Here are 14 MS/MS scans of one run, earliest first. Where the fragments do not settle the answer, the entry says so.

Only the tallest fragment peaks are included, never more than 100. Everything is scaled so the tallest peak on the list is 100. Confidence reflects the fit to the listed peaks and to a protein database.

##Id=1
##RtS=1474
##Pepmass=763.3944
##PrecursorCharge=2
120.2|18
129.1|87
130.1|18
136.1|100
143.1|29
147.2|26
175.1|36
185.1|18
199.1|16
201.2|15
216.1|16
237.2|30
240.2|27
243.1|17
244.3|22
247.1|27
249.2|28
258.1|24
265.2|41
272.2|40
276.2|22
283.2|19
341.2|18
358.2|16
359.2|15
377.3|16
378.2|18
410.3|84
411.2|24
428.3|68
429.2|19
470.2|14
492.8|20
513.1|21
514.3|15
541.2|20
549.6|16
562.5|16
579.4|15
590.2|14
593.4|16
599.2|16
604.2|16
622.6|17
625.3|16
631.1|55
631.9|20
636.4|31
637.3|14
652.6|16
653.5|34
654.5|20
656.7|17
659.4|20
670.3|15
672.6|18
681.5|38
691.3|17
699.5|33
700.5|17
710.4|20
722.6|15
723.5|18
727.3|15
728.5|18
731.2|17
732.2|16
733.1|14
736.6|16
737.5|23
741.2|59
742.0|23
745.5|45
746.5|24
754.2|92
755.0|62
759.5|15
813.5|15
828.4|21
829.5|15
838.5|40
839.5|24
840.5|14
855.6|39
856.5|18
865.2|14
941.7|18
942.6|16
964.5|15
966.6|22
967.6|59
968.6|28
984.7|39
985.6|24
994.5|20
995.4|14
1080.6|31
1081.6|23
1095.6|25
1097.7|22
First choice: YTYIETTGPARPR with an M+1 precursor [99%]
PTMs: none
Formula: C68H105N19O21
Bonds covered: 8 of 12
Stretches of unproven order: G8-R11
Peaks accounted for:
754.2  precursor-H2O^2
410.3  y3-H2O or b3-H2O
428.3  y3 or b3
631.1  y11^2
265.2  b2
272.2  y2
984.7  y9
855.6  y8
681.5  y12^2
175.1  y1
653.5  y6
237.2  a2
247.1  b2-H2O
985.6  y9 isotope
1097.7  y10 or b10
541.2  b4
856.5  y8 isotope
549.6  y10^2
670.3  b5
579.4  y5-NH3

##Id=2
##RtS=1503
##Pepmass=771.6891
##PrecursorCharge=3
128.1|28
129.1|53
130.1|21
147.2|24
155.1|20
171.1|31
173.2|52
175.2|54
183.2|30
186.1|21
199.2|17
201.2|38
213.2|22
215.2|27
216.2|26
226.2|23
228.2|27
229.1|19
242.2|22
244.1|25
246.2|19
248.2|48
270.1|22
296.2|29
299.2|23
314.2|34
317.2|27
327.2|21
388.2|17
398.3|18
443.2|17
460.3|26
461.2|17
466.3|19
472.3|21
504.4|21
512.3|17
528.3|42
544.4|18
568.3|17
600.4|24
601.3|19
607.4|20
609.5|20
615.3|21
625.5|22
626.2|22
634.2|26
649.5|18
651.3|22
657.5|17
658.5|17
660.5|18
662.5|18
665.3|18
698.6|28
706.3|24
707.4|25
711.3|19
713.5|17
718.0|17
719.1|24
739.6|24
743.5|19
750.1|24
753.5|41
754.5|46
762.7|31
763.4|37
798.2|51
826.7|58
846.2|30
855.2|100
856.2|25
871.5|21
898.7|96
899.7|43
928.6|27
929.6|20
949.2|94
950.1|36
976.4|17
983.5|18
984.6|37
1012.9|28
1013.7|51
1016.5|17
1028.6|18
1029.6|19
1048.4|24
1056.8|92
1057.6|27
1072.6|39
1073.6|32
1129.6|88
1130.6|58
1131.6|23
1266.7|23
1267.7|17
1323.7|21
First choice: VTSGATSGGPSSGHGGSGGYFVTER with an M+1 precursor [99%]
PTMs: none
Formula: C96H146N30O37
Bonds covered: 19 of 24
Stretches of unproven order: V1-T2, P10-S12, V22-E24
Peaks accounted for:
855.2  y18^2
898.7  y19^2
949.2  y20^2
1056.8  y23^2
1129.6  y11
826.7  y17^2
1130.6  y11 isotope
175.2  y1
173.2  a2
798.2  y16^2
1072.6  y10
201.2  b2
984.6  y21^2
1073.6  y10 isotope
183.2  b2-H2O
1012.9  y22^2
928.6  y8
750.1  b19^2
1266.7  y12
270.1  b3-H2O
651.3  y5
1323.7  y13
504.4  y4
871.5  y7
327.2  b4-H2O
929.6  y8 isotope
662.5  y13^2
398.3  b5-H2O
649.5  b16^2
1267.7  y12 isotope
388.2  y3-NH3 or a5

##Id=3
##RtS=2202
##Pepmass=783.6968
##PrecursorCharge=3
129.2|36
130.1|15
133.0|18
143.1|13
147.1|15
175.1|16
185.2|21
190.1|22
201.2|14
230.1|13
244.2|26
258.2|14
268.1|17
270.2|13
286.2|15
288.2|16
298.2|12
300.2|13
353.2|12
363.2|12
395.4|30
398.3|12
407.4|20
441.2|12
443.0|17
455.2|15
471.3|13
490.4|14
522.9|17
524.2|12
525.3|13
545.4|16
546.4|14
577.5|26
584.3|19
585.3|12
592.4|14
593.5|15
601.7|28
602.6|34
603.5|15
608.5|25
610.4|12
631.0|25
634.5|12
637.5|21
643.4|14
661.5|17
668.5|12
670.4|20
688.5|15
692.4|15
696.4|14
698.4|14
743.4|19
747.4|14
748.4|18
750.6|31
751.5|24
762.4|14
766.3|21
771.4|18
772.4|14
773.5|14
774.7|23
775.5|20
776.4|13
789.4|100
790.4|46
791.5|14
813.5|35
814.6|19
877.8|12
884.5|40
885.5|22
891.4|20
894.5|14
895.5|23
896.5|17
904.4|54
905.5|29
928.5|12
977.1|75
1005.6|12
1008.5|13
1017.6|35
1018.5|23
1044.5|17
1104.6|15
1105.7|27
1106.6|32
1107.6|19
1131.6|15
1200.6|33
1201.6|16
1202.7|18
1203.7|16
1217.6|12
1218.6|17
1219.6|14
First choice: ARNEINDAC(cam)SSLLDPDSSQQK with an M+1 precursor [99%]
PTMs: carbamidomethylation on C9
Formula: C93H154N30O39S
Bonds covered: 15 of 20
Stretches of unproven order: A1-E4, S18-Q20
Peaks accounted for:
789.4  y7
904.4  y8
790.4  y7 isotope
884.5  b8
129.2  y1-H2O
1017.6  y9
813.5  b7
1200.6  b11-H2O or y11-NH3
395.4  y7^2
905.5  y8 isotope
577.5  y5
1018.5  y9 isotope
885.5  b8 isotope
670.4  a6
407.4  b7^2
814.6  b7 isotope
584.3  b5
771.4  y7-H2O or b14-H2O^2
1218.6  b11
1044.5  b9
522.9  b9^2
443.0  b8^2
1131.6  b10
692.4  y6
147.1  y1
490.4  y4
698.4  b6
258.2  y2-NH3
1219.6  b11 isotope
471.3  b4
1217.6  y11

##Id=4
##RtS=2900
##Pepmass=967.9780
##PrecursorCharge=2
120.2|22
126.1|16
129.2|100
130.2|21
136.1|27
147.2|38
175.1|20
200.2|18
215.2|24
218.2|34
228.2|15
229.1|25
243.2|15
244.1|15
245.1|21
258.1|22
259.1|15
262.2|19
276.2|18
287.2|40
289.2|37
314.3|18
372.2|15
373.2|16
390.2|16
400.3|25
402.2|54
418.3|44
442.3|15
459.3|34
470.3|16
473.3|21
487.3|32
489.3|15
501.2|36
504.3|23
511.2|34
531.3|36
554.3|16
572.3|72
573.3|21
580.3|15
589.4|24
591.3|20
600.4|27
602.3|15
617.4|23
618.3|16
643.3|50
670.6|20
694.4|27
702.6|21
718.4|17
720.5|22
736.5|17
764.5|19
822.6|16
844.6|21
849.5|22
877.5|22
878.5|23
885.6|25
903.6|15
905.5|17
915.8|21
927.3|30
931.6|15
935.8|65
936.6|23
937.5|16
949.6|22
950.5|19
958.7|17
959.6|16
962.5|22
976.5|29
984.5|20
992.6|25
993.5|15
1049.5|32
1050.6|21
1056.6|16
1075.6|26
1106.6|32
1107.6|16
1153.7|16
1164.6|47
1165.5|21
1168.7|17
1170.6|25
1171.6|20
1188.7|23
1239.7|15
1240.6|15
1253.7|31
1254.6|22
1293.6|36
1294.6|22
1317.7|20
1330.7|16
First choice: KFNNLFNSM(ox)QYLEAAK with an M+1 precursor [99%]
PTMs: oxidation on M9
Formula: C87H132N22O26S
Bonds covered: 14 of 15
Stretches of unproven order: S8-M9
Peaks accounted for:
129.2  y1-H2O
418.3  y4
147.2  y1
289.2  y3
531.3  y5
218.2  y2
487.3  b4-NH3
136.1  Imm-Y
694.4  y6
600.4  b5-NH3
1170.6  y10
589.4  a5
504.3  b4
617.4  b5
878.5  b7
258.1  b2-H2O
120.2  Imm-F
1317.7  y11
1171.6  y10 isotope
764.5  b6
200.2  y2-H2O
276.2  b2
958.7  precursor-H2O^2
736.5  a6
373.2  b3-NH3
1056.6  y9
390.2  b3
822.6  y7
372.2  b3-H2O
1240.6  b10
903.6  y15^2

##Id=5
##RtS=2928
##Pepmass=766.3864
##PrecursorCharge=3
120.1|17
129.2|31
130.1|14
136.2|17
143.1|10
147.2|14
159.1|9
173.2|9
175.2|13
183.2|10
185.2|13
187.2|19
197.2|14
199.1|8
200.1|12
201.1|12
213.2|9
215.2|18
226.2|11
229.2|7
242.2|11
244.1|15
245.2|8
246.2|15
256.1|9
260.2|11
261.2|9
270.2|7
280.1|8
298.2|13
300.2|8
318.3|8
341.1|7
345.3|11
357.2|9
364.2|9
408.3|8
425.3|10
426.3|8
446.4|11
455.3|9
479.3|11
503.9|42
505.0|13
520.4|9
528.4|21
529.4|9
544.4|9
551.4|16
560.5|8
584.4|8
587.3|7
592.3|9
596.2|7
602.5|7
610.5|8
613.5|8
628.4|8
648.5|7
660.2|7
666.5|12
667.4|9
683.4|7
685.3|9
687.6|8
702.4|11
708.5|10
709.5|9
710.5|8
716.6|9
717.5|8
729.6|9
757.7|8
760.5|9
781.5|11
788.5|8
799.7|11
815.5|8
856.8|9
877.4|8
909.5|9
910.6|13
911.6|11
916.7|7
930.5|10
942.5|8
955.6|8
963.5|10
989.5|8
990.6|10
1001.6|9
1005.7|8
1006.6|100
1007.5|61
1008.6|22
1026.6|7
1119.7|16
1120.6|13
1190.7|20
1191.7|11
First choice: ITTAAQLDYEALPQDDKTFR with an M+1 precursor [98%]
PTMs: none
Formula: C101H158N26O35
Bonds covered: 11 of 19
Stretches of unproven order: I1-T2, T3-A4, A5-L7, D8-E10, K17-F19
Peaks accounted for:
1006.6  y8
1007.5  y8 isotope
503.9  y8^2
1190.7  y10
187.2  a2
215.2  b2
136.2  Imm-Y
120.1  Imm-F
551.4  y4
1119.7  y9
197.2  b2-H2O
298.2  b3-H2O
1120.6  y9 isotope
175.2  y1
666.5  y5
1191.7  y10 isotope
799.7  y13^2
781.5  y6
455.3  y7^2
760.5  precursor-H2O^3
909.5  y7
989.5  y8-NH3
955.6  y16^2
560.5  y9^2
596.2  y10^2
648.5  y5-H2O

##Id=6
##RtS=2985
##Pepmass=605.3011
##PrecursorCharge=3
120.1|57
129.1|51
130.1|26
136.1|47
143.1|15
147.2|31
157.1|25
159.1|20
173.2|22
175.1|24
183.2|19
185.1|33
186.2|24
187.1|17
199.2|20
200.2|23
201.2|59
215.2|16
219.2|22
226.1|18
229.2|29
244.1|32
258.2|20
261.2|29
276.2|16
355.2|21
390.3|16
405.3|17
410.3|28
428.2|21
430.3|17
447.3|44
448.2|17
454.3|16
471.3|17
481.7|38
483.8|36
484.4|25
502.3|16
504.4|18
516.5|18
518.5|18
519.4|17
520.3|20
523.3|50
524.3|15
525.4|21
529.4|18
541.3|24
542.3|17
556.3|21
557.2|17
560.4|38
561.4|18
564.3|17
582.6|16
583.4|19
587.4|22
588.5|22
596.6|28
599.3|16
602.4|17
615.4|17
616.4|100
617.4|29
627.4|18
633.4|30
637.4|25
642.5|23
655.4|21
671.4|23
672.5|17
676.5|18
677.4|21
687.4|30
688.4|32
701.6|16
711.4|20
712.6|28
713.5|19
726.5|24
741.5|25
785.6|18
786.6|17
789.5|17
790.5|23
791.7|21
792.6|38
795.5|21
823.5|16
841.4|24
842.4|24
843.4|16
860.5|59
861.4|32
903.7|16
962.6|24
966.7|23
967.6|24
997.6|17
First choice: ALQGE(cam)VADLGDQLGEGGK [35%]
Peaks accounted for:
860.5  y9
129.1  y1-H2O
447.3  y5
560.4  y6
185.1  b2
244.1  y3-NH3
688.4  y7
861.4  y9 isotope
147.2  y1
261.2  y3
637.4  b6-H2O
726.5  b7
671.4  y7-NH3
556.3  b5
655.4  b6
561.4  y6 isotope
448.2  y5 isotope
390.3  y4

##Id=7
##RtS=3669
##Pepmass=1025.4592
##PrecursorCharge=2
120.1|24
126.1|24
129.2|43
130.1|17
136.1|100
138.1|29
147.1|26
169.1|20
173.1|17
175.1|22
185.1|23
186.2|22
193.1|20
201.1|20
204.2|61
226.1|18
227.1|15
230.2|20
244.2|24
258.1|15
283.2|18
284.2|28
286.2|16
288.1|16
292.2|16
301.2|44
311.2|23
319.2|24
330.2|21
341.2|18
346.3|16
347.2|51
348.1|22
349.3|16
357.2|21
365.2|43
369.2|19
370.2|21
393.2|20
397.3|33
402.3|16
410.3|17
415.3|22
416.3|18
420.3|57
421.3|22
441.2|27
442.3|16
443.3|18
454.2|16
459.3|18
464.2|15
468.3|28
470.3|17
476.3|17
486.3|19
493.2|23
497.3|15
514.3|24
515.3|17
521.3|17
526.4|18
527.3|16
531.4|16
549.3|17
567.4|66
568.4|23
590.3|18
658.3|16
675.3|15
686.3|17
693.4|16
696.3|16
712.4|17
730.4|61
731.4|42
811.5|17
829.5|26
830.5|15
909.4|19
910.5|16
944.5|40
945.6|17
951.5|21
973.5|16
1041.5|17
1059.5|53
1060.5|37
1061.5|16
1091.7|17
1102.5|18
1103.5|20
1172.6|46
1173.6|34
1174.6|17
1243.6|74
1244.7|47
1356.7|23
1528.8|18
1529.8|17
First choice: GDGYQGDIAIDDVYFTDGK with an M+1 precursor [99%]
PTMs: none
Formula: C90H129N21O34
Bonds covered: 16 of 18
Stretches of unproven order: G1-D2, G6-D7
Peaks accounted for:
136.1  Imm-Y
1243.6  y11
567.4  y5
204.2  y2
730.4  y6
420.3  y4
1059.5  y9
1244.7  y11 isotope
1172.6  y10
301.2  y3-H2O
365.2  a4
129.2  y1-H2O
944.5  y8
1060.5  y9 isotope
1173.6  y10 isotope
829.5  y7
147.1  y1
120.1  Imm-F
319.2  y3
493.2  a5
1356.7  y12
568.4  y5 isotope
421.3  y4 isotope
230.2  b3
393.2  b4
1528.8  y14
549.3  y5-H2O
173.1  b2
1529.8  y14 isotope
521.3  b5
945.6  y8 isotope
1041.5  y9-H2O
811.5  y7-H2O
693.4  b7
402.3  y4-H2O
973.5  b10-NH3
830.5  y7 isotope
675.3  b7-H2O

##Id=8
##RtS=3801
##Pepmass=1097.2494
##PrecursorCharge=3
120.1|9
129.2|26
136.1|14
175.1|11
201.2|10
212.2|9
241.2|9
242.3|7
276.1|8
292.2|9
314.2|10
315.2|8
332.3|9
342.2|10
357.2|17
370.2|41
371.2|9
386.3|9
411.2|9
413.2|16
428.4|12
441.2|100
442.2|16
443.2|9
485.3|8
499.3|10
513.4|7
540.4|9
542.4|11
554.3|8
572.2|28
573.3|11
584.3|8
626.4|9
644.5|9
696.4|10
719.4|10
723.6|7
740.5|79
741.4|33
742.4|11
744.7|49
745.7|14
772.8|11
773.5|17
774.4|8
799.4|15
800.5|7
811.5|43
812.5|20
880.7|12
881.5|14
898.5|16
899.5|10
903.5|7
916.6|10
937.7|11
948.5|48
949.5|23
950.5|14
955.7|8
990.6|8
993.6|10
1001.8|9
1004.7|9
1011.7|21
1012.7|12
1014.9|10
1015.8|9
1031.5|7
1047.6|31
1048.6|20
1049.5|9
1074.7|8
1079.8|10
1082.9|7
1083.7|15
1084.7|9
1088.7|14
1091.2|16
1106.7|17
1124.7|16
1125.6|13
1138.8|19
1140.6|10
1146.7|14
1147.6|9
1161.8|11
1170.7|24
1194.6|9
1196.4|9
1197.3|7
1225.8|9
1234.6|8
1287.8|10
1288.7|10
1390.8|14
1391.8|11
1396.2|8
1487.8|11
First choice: LDQAAGKDVLLYQLSEGPPFVVHAPTGPVNR with an M+1 precursor [95%]
PTMs: none
Formula: C149H234N40O44
Bonds covered: 18 of 30
Stretches of unproven order: L1-Q3, G6-D8, L14-G17, P19-F20, P25-T26, P28-N30
Peaks accounted for:
740.5  y7
744.7  y14^2
948.5  y9
811.5  y8
370.2  y3-H2O
741.4  y7 isotope
1047.6  y10
949.5  y9 isotope
1011.7  b10
1048.6  y10 isotope
812.5  y8 isotope
1106.7  b11-H2O
357.2  b3
1124.7  b11
1091.2  precursor-H2O^3
898.5  b9
799.4  b8
1146.7  y11
136.1  Imm-Y
1390.8  y13
1125.6  b11 isotope
1012.7  b10 isotope
175.1  y1
1391.8  y13 isotope
1487.8  y14
542.4  y5
937.7  y18^2
993.6  b10-H2O
201.2  a2
1287.8  b12
499.3  b5
1288.7  b12 isotope
899.5  b9 isotope
1196.4  y22^2
626.4  y6-NH3
644.5  b12^2
120.1  Imm-F
411.2  b4-NH3
1001.8  y19^2
1147.6  y11 isotope
1396.2  y26^2
485.3  y4
800.5  b8 isotope

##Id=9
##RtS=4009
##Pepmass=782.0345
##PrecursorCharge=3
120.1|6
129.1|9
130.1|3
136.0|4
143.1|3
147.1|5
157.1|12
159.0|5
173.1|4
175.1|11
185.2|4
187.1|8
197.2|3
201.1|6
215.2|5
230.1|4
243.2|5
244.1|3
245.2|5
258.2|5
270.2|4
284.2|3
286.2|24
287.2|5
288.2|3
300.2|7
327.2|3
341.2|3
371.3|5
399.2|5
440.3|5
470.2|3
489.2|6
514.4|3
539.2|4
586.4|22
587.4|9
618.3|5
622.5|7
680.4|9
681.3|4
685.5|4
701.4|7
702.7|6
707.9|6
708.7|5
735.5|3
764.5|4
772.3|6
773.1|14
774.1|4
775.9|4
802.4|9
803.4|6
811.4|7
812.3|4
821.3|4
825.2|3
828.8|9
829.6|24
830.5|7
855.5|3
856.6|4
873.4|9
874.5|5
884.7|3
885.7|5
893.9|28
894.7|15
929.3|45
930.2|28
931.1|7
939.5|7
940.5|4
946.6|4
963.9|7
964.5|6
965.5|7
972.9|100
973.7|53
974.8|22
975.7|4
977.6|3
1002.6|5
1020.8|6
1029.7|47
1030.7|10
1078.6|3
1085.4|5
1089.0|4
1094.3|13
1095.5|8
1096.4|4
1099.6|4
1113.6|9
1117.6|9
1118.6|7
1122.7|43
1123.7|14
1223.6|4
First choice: DNISHLMQSSLDEATDPWGVK with an M+1 precursor [99%]
PTMs: none
Formula: C100H155N27O36S
Bonds covered: 13 of 20
Stretches of unproven order: D1-N2, I3-L6, W18-V20
Peaks accounted for:
286.2  y3-NH3
586.4  y5
1113.6  b10
1117.6  y10
802.4  y7
873.4  y8
587.4  y5 isotope
129.1  y1-H2O
680.4  b6
939.5  b8
811.4  b7
1118.6  y10 isotope
701.4  y6
489.2  y4
803.4  y7 isotope
159.0  Imm-W
1002.6  y9
147.1  y1
874.5  y8 isotope
940.5  b8 isotope
812.3  b7 isotope
230.1  b2
681.3  b6 isotope
855.5  y8-H2O

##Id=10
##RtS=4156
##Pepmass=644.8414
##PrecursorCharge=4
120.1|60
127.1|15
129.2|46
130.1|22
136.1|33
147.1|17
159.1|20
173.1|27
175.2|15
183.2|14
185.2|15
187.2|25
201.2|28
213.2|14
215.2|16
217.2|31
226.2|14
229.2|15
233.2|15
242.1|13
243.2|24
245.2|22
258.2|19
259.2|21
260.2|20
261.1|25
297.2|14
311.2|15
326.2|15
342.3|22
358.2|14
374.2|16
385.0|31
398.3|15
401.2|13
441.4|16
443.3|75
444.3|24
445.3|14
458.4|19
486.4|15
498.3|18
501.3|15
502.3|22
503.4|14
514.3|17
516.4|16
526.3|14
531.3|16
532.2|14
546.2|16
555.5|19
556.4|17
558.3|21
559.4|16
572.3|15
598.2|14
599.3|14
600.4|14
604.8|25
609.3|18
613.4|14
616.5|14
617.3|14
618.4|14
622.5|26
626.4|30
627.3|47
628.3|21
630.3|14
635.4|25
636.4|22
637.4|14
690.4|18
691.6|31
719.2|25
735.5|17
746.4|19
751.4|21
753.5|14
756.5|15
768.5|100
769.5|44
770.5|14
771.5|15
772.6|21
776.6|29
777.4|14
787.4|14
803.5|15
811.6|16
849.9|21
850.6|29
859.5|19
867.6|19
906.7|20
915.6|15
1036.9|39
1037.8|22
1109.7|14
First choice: GDSPFPYIFDDIVNKVPIDPAKK with an M+1 precursor [99%]
PTMs: none
Formula: C121H183N27O35
Bonds covered: 12 of 22
Stretches of unproven order: G1-D2, S3-F5, P6-Y7, D11-V13, N14-K15, P17-I18, P20-K22
Peaks accounted for:
768.5  y7
443.3  y4
120.1  Imm-F
129.2  y1-H2O
769.5  y7 isotope
1036.9  y18^2
136.1  Imm-Y
691.6  y18^3
385.0  y7^2
776.6  y14^2
173.1  b2
719.2  y13^2
444.3  y4 isotope
849.9  y15^2
558.3  y5
906.7  y16^2
867.6  y8
147.1  y1
1109.7  y10
242.1  b3-H2O

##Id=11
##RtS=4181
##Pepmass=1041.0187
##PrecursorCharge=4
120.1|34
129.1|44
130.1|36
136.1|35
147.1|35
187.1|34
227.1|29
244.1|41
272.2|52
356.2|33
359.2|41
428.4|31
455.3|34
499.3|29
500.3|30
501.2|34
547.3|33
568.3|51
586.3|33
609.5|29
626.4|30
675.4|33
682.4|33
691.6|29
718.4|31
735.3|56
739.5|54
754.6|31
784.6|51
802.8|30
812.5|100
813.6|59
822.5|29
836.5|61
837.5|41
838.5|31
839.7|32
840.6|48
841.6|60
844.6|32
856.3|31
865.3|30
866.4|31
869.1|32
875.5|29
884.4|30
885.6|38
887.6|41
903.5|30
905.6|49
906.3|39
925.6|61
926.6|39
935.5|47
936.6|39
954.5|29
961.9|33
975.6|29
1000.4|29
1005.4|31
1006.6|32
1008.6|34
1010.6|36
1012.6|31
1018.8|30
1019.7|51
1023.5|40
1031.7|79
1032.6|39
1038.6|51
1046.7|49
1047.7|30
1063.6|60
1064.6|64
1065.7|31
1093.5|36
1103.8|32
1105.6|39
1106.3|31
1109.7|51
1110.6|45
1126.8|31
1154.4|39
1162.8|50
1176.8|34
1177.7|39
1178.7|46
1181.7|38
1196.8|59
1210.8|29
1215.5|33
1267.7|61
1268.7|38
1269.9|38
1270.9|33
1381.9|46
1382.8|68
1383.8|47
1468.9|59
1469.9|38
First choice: DGVSC(cam)YNSPGVKDEITLDGNDLELVSNSAALIHQSTLVK with an M+2 precursor [95%]
PTMs: carbamidomethylation on C5
Formula: C177H288N48O65S
Bonds covered: 14 of 38
Stretches of unproven order: D1-V3, S4-L17, G19-N20, D21-V25, S28-A29, S35-V38
Peaks accounted for:
812.5  y7
1267.7  y12
925.6  y8
813.6  y7 isotope
1468.9  y14
272.2  b3
1038.6  y9
1019.7  y19^2
1109.7  y10
1162.8  y22^2
1381.9  y13
129.1  y1-H2O
244.1  a3
359.2  b4 or y3
1105.6  y21^2
926.6  y8 isotope
1268.7  y12 isotope
1469.9  y14 isotope
147.1  y1
136.1  Imm-Y
547.3  y5
675.4  y6
691.6  y13^2

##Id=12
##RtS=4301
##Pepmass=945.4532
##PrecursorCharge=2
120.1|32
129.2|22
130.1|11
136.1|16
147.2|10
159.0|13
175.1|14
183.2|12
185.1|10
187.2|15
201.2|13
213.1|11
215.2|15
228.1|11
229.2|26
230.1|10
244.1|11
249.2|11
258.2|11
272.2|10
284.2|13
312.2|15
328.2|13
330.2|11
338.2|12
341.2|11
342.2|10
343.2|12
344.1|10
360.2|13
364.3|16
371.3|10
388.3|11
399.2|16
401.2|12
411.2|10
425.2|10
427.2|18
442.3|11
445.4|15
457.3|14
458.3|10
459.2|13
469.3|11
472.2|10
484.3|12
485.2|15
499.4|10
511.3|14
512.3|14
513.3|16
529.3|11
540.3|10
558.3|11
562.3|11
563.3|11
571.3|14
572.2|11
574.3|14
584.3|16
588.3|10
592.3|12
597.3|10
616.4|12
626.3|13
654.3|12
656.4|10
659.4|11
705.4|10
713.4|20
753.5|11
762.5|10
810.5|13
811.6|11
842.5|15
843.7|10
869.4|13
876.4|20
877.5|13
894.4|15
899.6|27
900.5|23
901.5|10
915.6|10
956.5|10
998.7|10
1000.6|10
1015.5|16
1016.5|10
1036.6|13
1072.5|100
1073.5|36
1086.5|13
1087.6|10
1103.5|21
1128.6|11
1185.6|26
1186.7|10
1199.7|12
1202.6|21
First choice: IDVETFLPVYSD(cam)FC(cam)K [45%]
Peaks accounted for:
1072.5  y8
1073.5  y8 isotope
120.1  Imm-F
229.2  b2
1185.6  y9
129.2  y1-H2O
876.4  y6
713.4  y5
136.1  Imm-Y
457.3  b4
626.3  y4
201.2  a2
877.5  y6 isotope
328.2  b3
558.3  b5
147.2  y1
1186.7  y9 isotope
540.3  b5-H2O
705.4  b6

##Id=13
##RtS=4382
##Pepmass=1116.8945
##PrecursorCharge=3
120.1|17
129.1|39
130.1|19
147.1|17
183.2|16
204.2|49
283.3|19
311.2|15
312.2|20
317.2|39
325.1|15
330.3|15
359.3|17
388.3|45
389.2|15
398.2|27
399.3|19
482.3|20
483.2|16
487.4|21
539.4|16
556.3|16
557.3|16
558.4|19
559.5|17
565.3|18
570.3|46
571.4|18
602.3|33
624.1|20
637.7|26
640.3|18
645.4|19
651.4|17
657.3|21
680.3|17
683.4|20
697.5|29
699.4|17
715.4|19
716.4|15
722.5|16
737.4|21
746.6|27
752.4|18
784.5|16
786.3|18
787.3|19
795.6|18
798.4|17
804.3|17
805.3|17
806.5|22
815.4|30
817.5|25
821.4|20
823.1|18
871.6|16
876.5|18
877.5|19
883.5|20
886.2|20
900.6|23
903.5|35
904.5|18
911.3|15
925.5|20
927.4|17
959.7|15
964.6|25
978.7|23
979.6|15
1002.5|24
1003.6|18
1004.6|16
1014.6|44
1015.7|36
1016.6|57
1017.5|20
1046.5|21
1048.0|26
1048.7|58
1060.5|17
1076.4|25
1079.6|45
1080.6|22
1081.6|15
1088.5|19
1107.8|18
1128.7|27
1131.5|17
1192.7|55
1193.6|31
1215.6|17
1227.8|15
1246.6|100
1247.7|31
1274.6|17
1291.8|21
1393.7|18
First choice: EVTLGTNPISVAAPGQDGDSFVLDM(ox)ATSAVALGK with an M+1 precursor [99%]
PTMs: oxidation on M25
Formula: C144H235N37O52S
Bonds covered: 17 of 33
Stretches of unproven order: E1-T3, L4-N7, P8-I9, S10-A13, P14-F21
Peaks accounted for:
1192.7  y12
204.2  y2
388.3  y4
1079.6  y11
129.1  y1-H2O
317.2  y3
1193.6  y12 isotope
746.6  y8
1048.0  y21^2
817.5  y9
964.6  y10
1080.6  y11 isotope
487.4  y5
1291.8  y13
312.2  b3-H2O
925.5  b9
482.3  b5-H2O
558.4  y6
715.4  b7
645.4  y7
120.1  Imm-F
147.1  y1
784.5  a8
389.2  y4 isotope
330.3  b3

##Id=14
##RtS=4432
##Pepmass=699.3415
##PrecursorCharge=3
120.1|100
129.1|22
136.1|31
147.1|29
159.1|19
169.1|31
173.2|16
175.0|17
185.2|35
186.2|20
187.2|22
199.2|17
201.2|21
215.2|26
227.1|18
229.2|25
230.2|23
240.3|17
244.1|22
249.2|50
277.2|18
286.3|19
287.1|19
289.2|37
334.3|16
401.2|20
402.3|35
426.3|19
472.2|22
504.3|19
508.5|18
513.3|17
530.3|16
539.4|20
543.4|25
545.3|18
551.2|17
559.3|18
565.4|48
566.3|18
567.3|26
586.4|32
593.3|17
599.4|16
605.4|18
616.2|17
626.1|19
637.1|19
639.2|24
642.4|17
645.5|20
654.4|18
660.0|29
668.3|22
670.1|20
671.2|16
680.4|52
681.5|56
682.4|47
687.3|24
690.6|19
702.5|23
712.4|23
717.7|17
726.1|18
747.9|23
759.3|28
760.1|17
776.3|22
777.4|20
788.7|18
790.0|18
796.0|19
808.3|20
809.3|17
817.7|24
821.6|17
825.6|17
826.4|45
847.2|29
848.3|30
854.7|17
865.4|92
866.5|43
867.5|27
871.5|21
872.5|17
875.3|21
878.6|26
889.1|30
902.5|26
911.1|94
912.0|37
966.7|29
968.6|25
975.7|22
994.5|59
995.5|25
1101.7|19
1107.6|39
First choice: DNGINDFLVLEGQDYIGGR with an M+1 precursor [99%]
PTMs: none
Formula: C91H139N25O32
Bonds covered: 9 of 18
Stretches of unproven order: D1-G3, I4-F7, L8-V9, G12-Q13, G17-R19
Peaks accounted for:
120.1  Imm-F
865.4  y8
994.5  y9
680.4  y6
565.4  y5
866.5  y8 isotope
1107.6  y10
289.2  y3
402.3  y4
136.1  Imm-Y
759.3  b7-NH3
215.2  y2-NH3
995.5  y9 isotope
776.3  b7
871.5  b8-H2O
287.1  b3
1101.7  b10
566.3  y5 isotope
760.1  b7-NH3 isotope

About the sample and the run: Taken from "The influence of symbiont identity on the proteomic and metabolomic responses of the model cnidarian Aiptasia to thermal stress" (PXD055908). Species: Exaiptasia diaphana. Sample conditions: material: host tissue fraction (symbionts removed). The proteins had been digested by trypsin. Spectra were recorded on Orbitrap Fusion Lumos using HCD fragmentation. Fragment tolerance: 0.5 m/z.